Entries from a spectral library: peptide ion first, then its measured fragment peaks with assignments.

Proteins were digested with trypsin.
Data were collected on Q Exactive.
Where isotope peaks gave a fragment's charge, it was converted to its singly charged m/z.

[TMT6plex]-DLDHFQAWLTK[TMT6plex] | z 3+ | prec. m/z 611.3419
120.081 = 56 "imm(F)",
132.081 = 2,
136.076 = 8,
155.082 = 2,
156.077 = 3,
158.092 = 2,
159.092 = 16 "imm(W)",
165.102 = 3,
170.060 = 2,
172.108 = 2 "internal QA-CO",
173.128 = 2,
173.150 = 2,
175.119 = 11,
175.156 = 1,
176.160 = 2,
182.093 = 2,
183.149 = 2,
186.153 = 2,
187.087 = 2,
188.160 = 2,
197.129 = 1 "internal LT-H2O",
200.103 = 2 "internal QA",
201.123 = 1,
215.139 = 1 "internal LT",
230.129 = 2 "internal AW-CO",
230.170 = 33 "intact tag",
236.067 = 2,
242.150 = 1,
248.139 = 1 "internal FQ-CO",
248.181 = 9,
257.140 = 1 "internal HF-CO",
258.124 = 2 "internal AW",
259.108 = 1,
276.134 = 5 "internal FQ",
285.008 = 1,
285.135 = 1 "internal HF",
312.178 = 2,
313.244 = 2,
315.260 = 2,
330.145 = 2,
333.692 = 2,
343.254 = 6,
345.197 = 7 "b1",
346.681 = 3 "b4-H2O(2+)",
347.171 = 2 "internal FQA",
355.070 = 2,
356.070 = 2,
376.276 = 33 "y1",
386.182 = 1 "internal QAW",
400.276 = 1,
420.215 = 2 "b5-H2O(2+)",
420.732 = 1,
428.729 = 2,
430.286 = 2 "a2",
433.297 = 3,
447.312 = 3,
456.338 = 4,
457.297 = 3,
458.281 = 7 "b2",
475.308 = 5,
477.323 = 44 "y2",
487.308 = 1,
489.360 = 2,
501.323 = 2,
505.317 = 2,
529.318 = 1,
547.284 = 1,
547.344 = 2,
556.365 = 7,
569.422 = 2,
572.305 = 4,
572.397 = 2 "y3-H2O",
573.308 = 100 "b3",
580.366 = 2,
590.407 = 29 "y3",
630.365 = 2,
658.352 = 2,
664.362 = 2,
681.415 = 1,
682.372 = 32 "a4",
690.397 = 1,
692.357 = 4 "b4-H2O",
710.367 = 96 "b4",
715.435 = 2,
729.433 = 3,
744.408 = 2 "y10(2+)",
757.420 = 3,
758.423 = 4,
776.486 = 18 "y4",
829.440 = 11 "a5",
847.524 = 12 "y5",
857.435 = 20 "b5",
874.461 = 12,
957.499 = 7 "a6",
958.556 = 2 "y6-NH3",
967.484 = 4 "b6-H2O",
975.581 = 2 "y6",
985.493 = 29 "b6",
1056.531 = 9 "b7",
1198.625 = 1
Match confidence: 0.99